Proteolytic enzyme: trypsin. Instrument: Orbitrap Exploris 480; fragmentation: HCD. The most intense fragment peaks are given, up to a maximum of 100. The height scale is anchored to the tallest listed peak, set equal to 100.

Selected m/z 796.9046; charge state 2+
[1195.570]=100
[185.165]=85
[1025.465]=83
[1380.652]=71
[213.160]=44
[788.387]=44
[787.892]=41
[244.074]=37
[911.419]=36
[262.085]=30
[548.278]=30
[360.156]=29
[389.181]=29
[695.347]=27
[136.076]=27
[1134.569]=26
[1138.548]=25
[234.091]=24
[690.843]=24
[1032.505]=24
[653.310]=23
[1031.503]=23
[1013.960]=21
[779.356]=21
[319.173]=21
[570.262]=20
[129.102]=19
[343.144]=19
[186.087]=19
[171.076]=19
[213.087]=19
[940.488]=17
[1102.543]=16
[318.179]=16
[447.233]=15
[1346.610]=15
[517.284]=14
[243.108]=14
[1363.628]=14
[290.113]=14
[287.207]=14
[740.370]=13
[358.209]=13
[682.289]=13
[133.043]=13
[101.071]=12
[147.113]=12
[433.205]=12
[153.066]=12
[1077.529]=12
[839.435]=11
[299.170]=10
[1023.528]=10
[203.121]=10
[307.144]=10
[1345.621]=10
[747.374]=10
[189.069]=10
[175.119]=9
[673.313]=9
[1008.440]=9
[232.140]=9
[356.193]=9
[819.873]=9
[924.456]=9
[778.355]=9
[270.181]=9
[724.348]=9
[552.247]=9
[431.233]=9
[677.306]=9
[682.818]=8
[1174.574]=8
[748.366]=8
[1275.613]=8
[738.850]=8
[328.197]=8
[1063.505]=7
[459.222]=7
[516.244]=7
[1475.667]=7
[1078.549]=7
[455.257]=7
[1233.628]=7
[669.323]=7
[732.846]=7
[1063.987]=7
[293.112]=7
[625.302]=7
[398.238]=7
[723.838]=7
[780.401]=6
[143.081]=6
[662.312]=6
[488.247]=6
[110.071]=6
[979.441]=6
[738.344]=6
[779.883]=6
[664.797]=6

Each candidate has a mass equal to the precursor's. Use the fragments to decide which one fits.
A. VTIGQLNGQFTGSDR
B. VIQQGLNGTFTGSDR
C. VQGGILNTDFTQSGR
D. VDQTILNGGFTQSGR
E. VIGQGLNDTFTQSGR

Best fit: E
Compare the matched b and y ions: 2 for A, 4 for B, 11 for C, 7 for D and 17 for E.

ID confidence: 0.99
Fragment ions: immonium Q = 101.071, y1 = 175.119, a2 = 185.165, internal-GQ = 186.087, b2 = 213.160, y2 = 232.140, internal-GQG = 243.108, b3 = 270.181, internal-IGQ = 299.170, y3 = 319.173, internal-IGQG = 356.193, b4 = 398.238, y4 = 447.233, b5 = 455.257, y5 = 548.278, y12-18^2+ = 653.310, y12^2+ = 662.312, y6 = 695.347, y14-17^2+ = 738.850, y14^2+ = 747.374, precursor-18^2+ = 787.892, precursor-17^2+ = 788.387, y8 = 911.419, y9-17 = 1008.440, y9 = 1025.465, y10 = 1138.548, y11 = 1195.570, y13-17 = 1363.628, y13 = 1380.652